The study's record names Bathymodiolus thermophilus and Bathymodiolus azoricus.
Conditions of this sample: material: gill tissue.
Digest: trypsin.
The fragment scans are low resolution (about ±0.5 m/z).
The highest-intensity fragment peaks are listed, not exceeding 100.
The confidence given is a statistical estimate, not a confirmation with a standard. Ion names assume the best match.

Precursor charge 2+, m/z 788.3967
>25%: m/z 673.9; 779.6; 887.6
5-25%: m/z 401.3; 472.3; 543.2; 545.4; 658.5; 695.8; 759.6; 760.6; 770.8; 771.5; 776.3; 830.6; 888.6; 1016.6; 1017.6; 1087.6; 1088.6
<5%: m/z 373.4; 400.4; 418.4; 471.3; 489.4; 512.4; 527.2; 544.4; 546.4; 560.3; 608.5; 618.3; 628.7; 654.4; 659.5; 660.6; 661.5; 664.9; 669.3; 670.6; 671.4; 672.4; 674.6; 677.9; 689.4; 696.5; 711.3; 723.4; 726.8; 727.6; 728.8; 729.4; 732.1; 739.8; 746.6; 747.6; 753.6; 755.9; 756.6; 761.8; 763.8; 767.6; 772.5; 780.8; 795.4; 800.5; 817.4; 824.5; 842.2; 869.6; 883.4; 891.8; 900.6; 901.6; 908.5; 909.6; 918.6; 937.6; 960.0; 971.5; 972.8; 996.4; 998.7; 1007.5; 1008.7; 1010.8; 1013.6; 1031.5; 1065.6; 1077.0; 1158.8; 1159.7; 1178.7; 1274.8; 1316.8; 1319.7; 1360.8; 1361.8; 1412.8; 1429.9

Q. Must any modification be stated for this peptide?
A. No.

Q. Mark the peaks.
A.
ion	m/z
y3 +LLK	373.4
y5 +GD	545.4
y6 +L	658.5
y7 +T	759.6
y8 +A	830.6
y9 +G	887.6
y10 +E	1016.6
y11 +A	1087.6
y12 +A	1158.8
y14 +SD	1360.8
b7	689.4
b9 +GA	817.4
b11 +TL	1031.5
b14 +GDL	1316.8
y9-H2O	869.6
y10-H2O	998.7
b4-NH3	401.3
b5-H2O	471.3
b5-NH3	472.3
b6-NH3	543.2
b7-H2O	671.4
b7-NH3	672.4
b8-NH3	729.4
b11-H2O	1013.6
b15-NH3	1412.8
p-H2O^2	779.6
y5 M+1	546.4
y6 M+1	659.5
y7 M+1	760.6
y9 M+1	888.6
y10 M+1	1017.6
y12 M+1	1159.7
y14 M+1	1361.8

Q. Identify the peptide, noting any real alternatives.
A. QSSDAAEGATLGDLLK
Estimated probability: 99%